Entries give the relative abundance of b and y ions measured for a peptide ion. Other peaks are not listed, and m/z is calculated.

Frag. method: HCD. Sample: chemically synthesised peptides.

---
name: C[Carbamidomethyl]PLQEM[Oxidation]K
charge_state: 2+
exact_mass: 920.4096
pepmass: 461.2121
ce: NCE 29
peaks:
  147.113: 74  # y1
  258.091: 9  # b2
  294.148: 46  # y2
  332.670: 7  # y5^2+
  371.175: 57  # b3
  381.197: 100  # y6^2+
  423.191: 32  # y3
  499.233: 22  # b4
  551.249: 45  # y4
  628.276: 21  # b5
  664.333: 84  # y5
  761.386: 71  # y6

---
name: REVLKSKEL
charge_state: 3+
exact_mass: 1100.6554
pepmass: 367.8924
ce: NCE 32
peaks:
  132.102: 24  # y1
  261.145: 4  # y2
  286.151: 73  # b2
  302.687: 2  # y5^2+
  357.219: 84  # b6^2+
  385.219: 100  # b3
  389.239: 10  # y3
  421.266: 22  # b7^2+
  476.271: 22  # y4
  485.788: 10  # b8^2+
  498.303: 45  # b4
  604.366: 24  # y5
  626.398: 32  # b5
  713.430: 9  # b6

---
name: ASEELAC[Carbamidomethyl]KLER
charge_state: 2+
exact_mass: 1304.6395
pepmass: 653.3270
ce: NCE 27
peaks:
  175.119: 43  # y1
  288.119: 8  # b3
  304.162: 18  # y2
  417.162: 33  # b4
  417.246: 13  # y3
  509.771: 36  # y8^2+
  530.246: 11  # b5
  545.341: 14  # y4
  574.292: 47  # y9^2+
  601.283: 9  # b6
  617.808: 44  # y10^2+
  705.371: 54  # y5
  776.408: 100  # y6
  889.492: 57  # y7
  1018.535: 28  # y8
  1131.535: 15  # b10
  1147.578: 9  # y9